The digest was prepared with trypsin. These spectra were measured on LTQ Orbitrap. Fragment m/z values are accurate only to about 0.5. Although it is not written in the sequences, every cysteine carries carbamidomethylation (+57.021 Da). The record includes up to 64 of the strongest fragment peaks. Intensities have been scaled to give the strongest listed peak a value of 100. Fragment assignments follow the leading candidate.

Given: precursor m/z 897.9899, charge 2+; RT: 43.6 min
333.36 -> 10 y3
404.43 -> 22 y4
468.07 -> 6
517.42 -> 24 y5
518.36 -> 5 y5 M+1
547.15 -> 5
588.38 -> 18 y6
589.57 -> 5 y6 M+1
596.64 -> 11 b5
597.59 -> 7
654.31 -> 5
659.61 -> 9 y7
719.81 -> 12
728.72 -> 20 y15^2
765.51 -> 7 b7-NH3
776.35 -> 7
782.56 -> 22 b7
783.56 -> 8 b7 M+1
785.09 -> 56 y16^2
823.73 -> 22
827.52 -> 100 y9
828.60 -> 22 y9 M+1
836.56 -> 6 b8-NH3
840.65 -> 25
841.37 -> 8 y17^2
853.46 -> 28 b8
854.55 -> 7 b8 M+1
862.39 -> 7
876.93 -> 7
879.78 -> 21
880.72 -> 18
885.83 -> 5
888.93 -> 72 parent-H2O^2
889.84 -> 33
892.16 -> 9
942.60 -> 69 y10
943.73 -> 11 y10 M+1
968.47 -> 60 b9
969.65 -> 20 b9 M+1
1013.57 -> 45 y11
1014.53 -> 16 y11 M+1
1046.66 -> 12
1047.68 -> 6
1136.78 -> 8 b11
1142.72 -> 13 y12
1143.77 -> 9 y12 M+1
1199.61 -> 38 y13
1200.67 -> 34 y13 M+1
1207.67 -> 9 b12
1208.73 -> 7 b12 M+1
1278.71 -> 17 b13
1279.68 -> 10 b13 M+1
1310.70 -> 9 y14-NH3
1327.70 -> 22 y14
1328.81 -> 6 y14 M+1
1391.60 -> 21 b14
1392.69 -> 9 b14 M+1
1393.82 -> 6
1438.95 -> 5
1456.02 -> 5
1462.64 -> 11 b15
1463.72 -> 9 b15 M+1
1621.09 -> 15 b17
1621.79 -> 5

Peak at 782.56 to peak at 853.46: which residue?
The step is 70.90; alanine (A) has residue mass 71.04 and matches it.

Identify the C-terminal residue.
Arginine (R)

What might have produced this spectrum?
LLLQQGEADPAAALASAR
P(correct): 99%

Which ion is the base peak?
The signal at m/z 827.52 is annotated y9: the last 9 residues (PAAALASAR), charge 1+.

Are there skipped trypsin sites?
The peptide contains none.

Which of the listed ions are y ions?
y3, y4, y5, y6, y7, y9, y10, y11, y12, y13, y14, y15, y16 and y17.

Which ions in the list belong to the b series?
b5, b7, b8, b9, b11, b12, b13, b14, b15 and b17.